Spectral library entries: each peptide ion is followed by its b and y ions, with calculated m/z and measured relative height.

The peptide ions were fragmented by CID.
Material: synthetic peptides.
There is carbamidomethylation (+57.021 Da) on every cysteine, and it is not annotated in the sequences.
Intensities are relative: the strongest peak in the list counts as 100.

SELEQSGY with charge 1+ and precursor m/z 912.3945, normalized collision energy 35
[
825.36 ... 1% [y7]
731.32 ... 70% [b7]
696.32 ... 63% [y6]
674.30 ... 100% [b6]
587.27 ... 57% [b5]
583.24 ... 16% [y5]
459.21 ... 27% [b4]
454.19 ... 43% [y4]
330.17 ... 14% [b3]
326.13 ... 7% [y3]
]

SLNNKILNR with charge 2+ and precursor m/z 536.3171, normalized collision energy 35
[
897.52 ... 6% [b8]
871.51 ... 30% [y7]
783.47 ... 10% [b7]
757.47 ... 29% [y6]
670.39 ... 23% [b6]
643.42 ... 31% [y5]
557.30 ... 6% [b5]
515.33 ... 100% [y4]
492.80 ... 14% [y8 2+]
436.26 ... 90% [y7 2+]
429.21 ... 10% [b4]
402.25 ... 64% [y3]
392.24 ... 1% [b7 2+]
379.24 ... 7% [y6 2+]
322.22 ... 6% [y5 2+]
315.17 ... 3% [b3]
289.16 ... 19% [y2]
201.12 ... 10% [b2]
175.12 ... 9% [y1]
]

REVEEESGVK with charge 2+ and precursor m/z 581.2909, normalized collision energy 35
[
1015.47 ... 100% [b9]
1005.47 ... 6% [y9]
916.40 ... 63% [b8]
876.43 ... 7% [y8]
859.38 ... 20% [b7]
777.36 ... 2% [y7]
772.35 ... 68% [b6]
648.32 ... 12% [y6]
643.30 ... 26% [b5]
519.28 ... 17% [y5]
514.26 ... 21% [b4]
508.24 ... 2% [b9 2+]
503.24 ... 10% [y9 2+]
458.70 ... 2% [b8 2+]
430.19 ... 1% [b7 2+]
390.23 ... 37% [y4]
385.22 ... 2% [b3]
303.20 ... 8% [y3]
286.15 ... 1% [b2]
246.18 ... 7% [y2]
]

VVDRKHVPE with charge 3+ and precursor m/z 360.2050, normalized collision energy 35
[
735.43 ... 3% [b6]
490.27 ... 79% [y8 2+]
481.24 ... 16% [y4]
466.28 ... 23% [b8 2+]
440.74 ... 100% [y7 2+]
417.75 ... 39% [b7 2+]
383.22 ... 21% [y6 2+]
344.18 ... 10% [y3]
314.17 ... 8% [b3]
245.11 ... 31% [y2]
199.14 ... 12% [b2]
148.06 ... 7% [y1]
]

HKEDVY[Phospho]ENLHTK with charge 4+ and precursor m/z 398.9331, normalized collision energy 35
[
984.42 ... 1% [y7]
852.33 ... 1% [b6]
741.39 ... 4% [y6]
723.81 ... 3% [b11 2+]
673.28 ... 1% [b10 2+]
664.28 ... 2% [y10 2+]
612.35 ... 9% [y5]
609.30 ... 5% [b5]
604.75 ... 10% [b9 2+]
599.76 ... 2% [y9 2+]
548.21 ... 41% [b8 2+]
542.25 ... 38% [y8 2+]
510.23 ... 28% [b4]
498.30 ... 11% [y4]
492.71 ... 63% [y7 2+]
491.19 ... 15% [b7 2+]
485.89 ... 11% [y11 3+]
482.87 ... 47% [b11 3+]
449.19 ... 23% [b10 3+]
443.19 ... 1% [y10 3+]
426.67 ... 14% [b6 2+]
403.50 ... 2% [b9 3+]
385.22 ... 54% [y3]
371.20 ... 6% [y6 2+]
365.81 ... 6% [b8 3+]
361.83 ... 100% [y8 3+]
328.81 ... 2% [y7 3+]
327.80 ... 1% [b7 3+]
306.68 ... 9% [y5 2+]
305.15 ... 24% [b5 2+]
266.16 ... 8% [b2]
255.62 ... 60% [b4 2+]
249.66 ... 14% [y4 2+]
248.16 ... 31% [y2]
198.11 ... 2% [b3 2+]
193.11 ... 11% [y3 2+]
147.11 ... 5% [y1]
129.08 ... 11% [y3 3+]
]

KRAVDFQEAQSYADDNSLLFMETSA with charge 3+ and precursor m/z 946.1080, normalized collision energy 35
[
1663.72 ... 3% [y15]
1576.68 ... 3% [y14]
1413.62 ... 4% [y13]
1342.58 ... 3% [y12]
1330.62 ... 11% [b23 2+]
1280.09 ... 20% [b22 2+]
1260.63 ... 3% [b11]
1227.56 ... 3% [y11]
1215.57 ... 59% [b21 2+]
1173.60 ... 3% [b10]
1150.05 ... 99% [b20 2+]
1112.53 ... 4% [y10]
1076.52 ... 100% [b19 2+]
1045.54 ... 4% [b9]
1019.98 ... 16% [b18 2+]
998.49 ... 4% [y9]
974.51 ... 3% [b8]
963.43 ... 11% [b17 2+]
919.92 ... 29% [b16 2+]
911.45 ... 47% [y8]
862.90 ... 16% [b15 2+]
845.46 ... 11% [b7]
805.38 ... 26% [b14 2+]
798.37 ... 9% [y7]
747.87 ... 20% [b13 2+]
717.40 ... 5% [b6]
712.35 ... 38% [b12 2+]
685.29 ... 14% [y6]
630.82 ... 12% [b11 2+]
587.30 ... 20% [b10 2+]
570.34 ... 8% [b5]
538.22 ... 8% [y5]
523.27 ... 9% [b9 2+]
487.76 ... 5% [b8 2+]
455.31 ... 3% [b4]
423.24 ... 3% [b7 2+]
407.18 ... 4% [y4]
278.13 ... 3% [y3]
]

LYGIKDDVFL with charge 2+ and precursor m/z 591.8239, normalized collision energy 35
[
1069.56 ... 4% [y9]
1051.55 ... 61% [b9]
906.49 ... 80% [y8]
904.48 ... 100% [b8]
849.47 ... 5% [y7]
805.41 ... 2% [b7]
736.39 ... 19% [y6]
690.38 ... 2% [b6]
608.29 ... 2% [y5]
575.36 ... 10% [b5]
535.28 ... 17% [y9 2+]
526.28 ... 84% [b9 2+]
493.27 ... 2% [y4]
453.75 ... 1% [y8 2+]
452.74 ... 4% [b8 2+]
447.26 ... 19% [b4]
334.18 ... 9% [b3]
288.18 ... 1% [b5 2+]
279.17 ... 51% [y2]
277.15 ... 22% [b2]
]

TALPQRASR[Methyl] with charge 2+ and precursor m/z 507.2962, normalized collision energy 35
[
841.50 ... 2% [y7]
825.46 ... 49% [b8]
738.43 ... 7% [b7]
728.42 ... 51% [y6]
667.39 ... 12% [b6]
631.36 ... 3% [y5]
456.77 ... 23% [y8 2+]
421.25 ... 41% [y7 2+]
413.23 ... 11% [b8 2+]
383.23 ... 3% [b4]
364.71 ... 100% [y6 2+]
347.20 ... 42% [y3]
334.20 ... 7% [b6 2+]
286.18 ... 24% [b3]
276.17 ... 6% [y2]
252.16 ... 3% [y4 2+]
189.13 ... 34% [y1]
173.09 ... 33% [b2]
]

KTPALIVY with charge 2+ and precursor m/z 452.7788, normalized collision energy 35
[
723.48 ... 100% [b7]
675.41 ... 8% [y6]
624.41 ... 51% [b6]
511.32 ... 35% [b5]
507.32 ... 1% [y4]
398.24 ... 2% [b4]
394.23 ... 28% [y3]
362.24 ... 38% [b7 2+]
312.71 ... 3% [b6 2+]
281.15 ... 35% [y2]
230.15 ... 4% [b2]
182.08 ... 52% [y1]
]